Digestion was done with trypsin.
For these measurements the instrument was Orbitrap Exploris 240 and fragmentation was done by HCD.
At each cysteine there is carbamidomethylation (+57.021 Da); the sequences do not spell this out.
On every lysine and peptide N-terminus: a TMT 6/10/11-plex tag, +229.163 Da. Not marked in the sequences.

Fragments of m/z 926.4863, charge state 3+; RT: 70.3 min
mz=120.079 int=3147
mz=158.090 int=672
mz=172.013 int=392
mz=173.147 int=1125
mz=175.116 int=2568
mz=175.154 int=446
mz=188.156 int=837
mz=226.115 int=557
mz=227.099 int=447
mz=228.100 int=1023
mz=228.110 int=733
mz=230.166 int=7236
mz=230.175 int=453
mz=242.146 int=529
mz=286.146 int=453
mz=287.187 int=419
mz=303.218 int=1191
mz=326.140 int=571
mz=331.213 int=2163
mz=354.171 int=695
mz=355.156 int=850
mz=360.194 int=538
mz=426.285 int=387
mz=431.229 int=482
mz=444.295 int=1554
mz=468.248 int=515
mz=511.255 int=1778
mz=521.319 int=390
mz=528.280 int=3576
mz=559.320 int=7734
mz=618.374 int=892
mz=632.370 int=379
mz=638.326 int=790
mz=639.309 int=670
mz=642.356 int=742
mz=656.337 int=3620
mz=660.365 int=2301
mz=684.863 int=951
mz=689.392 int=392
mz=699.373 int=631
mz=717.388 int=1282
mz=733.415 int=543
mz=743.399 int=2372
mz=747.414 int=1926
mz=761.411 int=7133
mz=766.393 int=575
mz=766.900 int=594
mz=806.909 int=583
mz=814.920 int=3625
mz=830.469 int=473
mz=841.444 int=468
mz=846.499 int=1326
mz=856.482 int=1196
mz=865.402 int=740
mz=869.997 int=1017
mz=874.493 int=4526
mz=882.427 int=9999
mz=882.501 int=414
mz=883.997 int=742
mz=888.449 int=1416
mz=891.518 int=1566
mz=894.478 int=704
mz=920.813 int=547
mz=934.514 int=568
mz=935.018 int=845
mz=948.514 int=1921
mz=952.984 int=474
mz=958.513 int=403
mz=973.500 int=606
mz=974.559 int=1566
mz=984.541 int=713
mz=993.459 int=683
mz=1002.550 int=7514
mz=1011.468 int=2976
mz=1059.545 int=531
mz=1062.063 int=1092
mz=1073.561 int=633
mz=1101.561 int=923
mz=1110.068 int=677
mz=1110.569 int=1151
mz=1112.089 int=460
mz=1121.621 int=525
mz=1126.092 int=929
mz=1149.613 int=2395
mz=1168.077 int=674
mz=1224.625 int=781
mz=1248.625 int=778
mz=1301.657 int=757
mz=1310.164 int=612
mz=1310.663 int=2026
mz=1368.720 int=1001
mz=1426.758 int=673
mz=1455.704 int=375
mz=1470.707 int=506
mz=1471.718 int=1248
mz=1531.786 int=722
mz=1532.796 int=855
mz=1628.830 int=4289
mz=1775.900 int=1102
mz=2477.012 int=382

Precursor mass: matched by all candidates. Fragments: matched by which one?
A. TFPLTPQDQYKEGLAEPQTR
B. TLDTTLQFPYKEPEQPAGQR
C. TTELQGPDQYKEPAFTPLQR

Choice B, TLDTTLQFPYKEPEQPAGQR. b and y ions matched in the spectrum: 2 for A, 26 for B and 3 for C.

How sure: almost certain
Peaks accounted for:
imm F 120.079
y1-17 158.090
y1 175.116
int(QP) 226.115
int(EP) 227.099
intact tag 230.166
int(LQ) 242.146
y2-17 286.146
a1 303.218
b1 331.213
int(QPAG) 354.171
int(PEQ) 355.156
y3 360.194
b2-18 426.285
y4 431.229
b2 444.295
y5-17 511.255
int(YK) 521.319
y5 528.280
b3 559.320
int(PYK) 618.374
a4 632.370
y6-17 639.309
b4-18 642.356
y6 656.337
b4 660.365
y10^2 684.863
a5 733.415
b5-18 743.399
int(PYKE) 747.414
b5 761.411
y11^2 766.393
y11^2 13C 766.900
y12^2 814.920
a6 846.499
b6-18 856.482
y8-17 865.402
b6 874.493
y8 882.427
b11^2 883.997
y13^2 888.449
parent-17^3 920.813
b12^2 948.514
int(PYKEPE) 973.500
a7 974.559
b7-18 984.541
y9-18 993.459
b7 1002.550
y9 1011.468
y16^2 1059.545
y17-17^2 1101.561
y17^2 1110.068
y17^2 13C 1110.569
a8 1121.621
b8 1149.613
y10 1368.720
y11 1531.786
y11 13C 1532.796
y12 1628.830
y13 1775.900